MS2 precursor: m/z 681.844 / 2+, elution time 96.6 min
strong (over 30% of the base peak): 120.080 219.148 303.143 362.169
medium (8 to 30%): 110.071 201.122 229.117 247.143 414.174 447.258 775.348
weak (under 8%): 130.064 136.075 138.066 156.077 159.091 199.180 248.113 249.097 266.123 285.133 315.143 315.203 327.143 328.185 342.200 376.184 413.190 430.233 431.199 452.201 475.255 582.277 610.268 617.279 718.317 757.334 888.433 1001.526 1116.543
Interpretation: FVDLIGTWQHF (99%)
Modifications: none
Chemical formula: C67H91N15O16
Calculated monoisotopic mass: 1361.6768 Da
Share of listed intensity explained: 91%
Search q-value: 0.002
Protein match: Glutamine synthetase (glnA, A0A0K2G9R8)
Taxon: Nitrospira moscoviensis
Observed mass: 1361.673 Da
Assignments: imm H 110.071 | imm F 120.080 | imm W 159.091 | int(DL-CO) 201.122 | a2 219.148 | int(DL) 229.117 | b2 247.143 | int(QH) 266.123 | y2-H2O 285.133 | y2 303.143 | int(WQ) 315.143 | int(VDL) 328.185 | int(DLI) 342.200 | b3 362.169 | y3-H2O 413.190 | y3-NH3 414.174 | y3 431.199 | a4 447.258 | int(WQH) 452.201 | b4 475.255 | y4 617.279 | y5 718.317 | y6-H2O 757.334 | y6 775.348 | y7 888.433 | y8 1001.526 | y9 1116.543

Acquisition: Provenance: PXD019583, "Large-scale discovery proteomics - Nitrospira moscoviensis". Sample from Nitrospira moscoviensis. Proteolysis: trypsin. MS used: Q Exactive.